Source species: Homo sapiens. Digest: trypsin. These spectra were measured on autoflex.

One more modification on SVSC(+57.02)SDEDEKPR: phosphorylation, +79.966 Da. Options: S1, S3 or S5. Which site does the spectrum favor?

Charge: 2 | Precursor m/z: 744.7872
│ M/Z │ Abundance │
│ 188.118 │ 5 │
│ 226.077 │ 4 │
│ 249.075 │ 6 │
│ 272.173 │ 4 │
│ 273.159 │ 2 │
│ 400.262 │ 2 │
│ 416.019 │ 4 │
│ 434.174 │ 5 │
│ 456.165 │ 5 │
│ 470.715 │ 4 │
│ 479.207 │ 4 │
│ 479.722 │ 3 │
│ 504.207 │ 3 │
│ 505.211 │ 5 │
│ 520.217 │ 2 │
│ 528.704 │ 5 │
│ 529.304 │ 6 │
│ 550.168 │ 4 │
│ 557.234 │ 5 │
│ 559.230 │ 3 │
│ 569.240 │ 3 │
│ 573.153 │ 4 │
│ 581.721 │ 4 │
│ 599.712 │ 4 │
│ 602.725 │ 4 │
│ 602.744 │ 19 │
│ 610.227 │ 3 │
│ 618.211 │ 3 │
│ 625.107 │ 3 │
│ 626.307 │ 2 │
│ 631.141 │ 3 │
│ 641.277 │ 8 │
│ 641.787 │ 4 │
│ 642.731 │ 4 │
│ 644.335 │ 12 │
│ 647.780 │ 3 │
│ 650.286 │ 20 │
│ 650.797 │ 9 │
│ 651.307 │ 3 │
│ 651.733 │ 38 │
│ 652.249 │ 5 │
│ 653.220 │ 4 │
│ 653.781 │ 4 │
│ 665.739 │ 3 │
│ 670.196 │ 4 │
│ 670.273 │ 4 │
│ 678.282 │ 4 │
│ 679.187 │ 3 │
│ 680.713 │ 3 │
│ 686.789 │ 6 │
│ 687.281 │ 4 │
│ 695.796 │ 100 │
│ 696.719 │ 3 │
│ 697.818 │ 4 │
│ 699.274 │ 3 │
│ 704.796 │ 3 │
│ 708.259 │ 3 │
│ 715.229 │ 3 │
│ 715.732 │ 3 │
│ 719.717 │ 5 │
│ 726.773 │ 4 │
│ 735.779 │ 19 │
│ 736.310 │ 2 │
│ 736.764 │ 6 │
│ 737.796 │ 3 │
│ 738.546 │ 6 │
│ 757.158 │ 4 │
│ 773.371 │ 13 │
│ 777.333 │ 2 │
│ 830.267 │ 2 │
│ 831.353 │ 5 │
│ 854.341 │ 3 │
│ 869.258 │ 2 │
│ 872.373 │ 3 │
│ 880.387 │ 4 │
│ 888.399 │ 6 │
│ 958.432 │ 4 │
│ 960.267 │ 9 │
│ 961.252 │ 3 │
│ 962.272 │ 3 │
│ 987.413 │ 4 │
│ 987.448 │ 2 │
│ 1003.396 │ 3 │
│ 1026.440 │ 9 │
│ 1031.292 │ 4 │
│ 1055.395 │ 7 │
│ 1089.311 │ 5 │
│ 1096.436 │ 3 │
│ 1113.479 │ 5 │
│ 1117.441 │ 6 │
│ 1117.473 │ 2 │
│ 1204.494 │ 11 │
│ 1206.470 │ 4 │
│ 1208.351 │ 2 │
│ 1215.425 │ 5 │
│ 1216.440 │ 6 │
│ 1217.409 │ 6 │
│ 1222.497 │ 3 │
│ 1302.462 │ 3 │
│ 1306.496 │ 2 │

SVSC(+57.02)S(+79.97)DEDEKPR, with S5 as the site. The evidence from b4 at 434.174, y8 at 1055.395 and y9 at 1215.425 fits S5 and not S3. The ions b4 at 434.174, y10++ at 651.733 and y8 at 1055.395 fit S5 and not S1.

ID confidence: almost certain, 99%
Labelled peaks:
  272.173 y2
  400.262 y3
  434.174 b4
  529.304 y4
  559.230 y9-H3PO4++
  599.712 y9-NH3++
  602.744 y10-H3PO4++
  618.211 b6-H3PO4
  642.731 y10-H2O++
  644.335 y5
  651.733 y10++
  695.796 precursor-H3PO4++
  735.779 precursor-H2O++
  773.371 y6
  888.399 y7
  960.267 b8
  1055.395 y8
  1089.311 b9
  1117.473 y9-H3PO4
  1204.494 y10-H3PO4
  1215.425 y9
  1217.409 b10
  1302.462 y10